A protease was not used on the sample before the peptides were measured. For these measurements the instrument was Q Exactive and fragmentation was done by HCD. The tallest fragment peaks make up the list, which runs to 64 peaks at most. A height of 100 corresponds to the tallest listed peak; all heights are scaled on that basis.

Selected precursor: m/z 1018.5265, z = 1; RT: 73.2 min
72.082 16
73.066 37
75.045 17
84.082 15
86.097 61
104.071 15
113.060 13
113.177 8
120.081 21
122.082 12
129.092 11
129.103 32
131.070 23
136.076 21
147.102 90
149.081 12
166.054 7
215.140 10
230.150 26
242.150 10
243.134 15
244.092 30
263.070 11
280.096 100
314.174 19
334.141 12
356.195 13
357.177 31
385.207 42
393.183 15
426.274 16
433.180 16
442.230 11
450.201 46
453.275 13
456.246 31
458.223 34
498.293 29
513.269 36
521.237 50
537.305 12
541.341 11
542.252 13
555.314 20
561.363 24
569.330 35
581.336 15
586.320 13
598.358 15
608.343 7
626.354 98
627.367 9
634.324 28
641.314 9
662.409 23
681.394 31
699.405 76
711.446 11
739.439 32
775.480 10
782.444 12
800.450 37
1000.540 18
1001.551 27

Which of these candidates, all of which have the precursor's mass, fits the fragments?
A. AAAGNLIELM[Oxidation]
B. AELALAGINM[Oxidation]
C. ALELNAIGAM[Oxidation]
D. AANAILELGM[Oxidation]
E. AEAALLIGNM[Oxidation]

Choose B, AELALAGINM[Oxidation]. Matched b and y ions: 1 for A, 12 for B, 3 for C, 1 for D and 6 for E.

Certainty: 99%
Peak identities:
- Imm-L/I, 86.097
- y1, 166.054
- int(LAG), 242.150
- y2, 280.096
- b3, 314.174
- int(AGIN), 356.195
- b4, 385.207
- y3, 393.183
- y4, 450.201
- b5, 498.293
- y5, 521.237
- b6, 569.330
- a7, 598.358
- b7-H2O, 608.343
- b7, 626.354
- y6, 634.324
- a8, 711.446
- b8, 739.439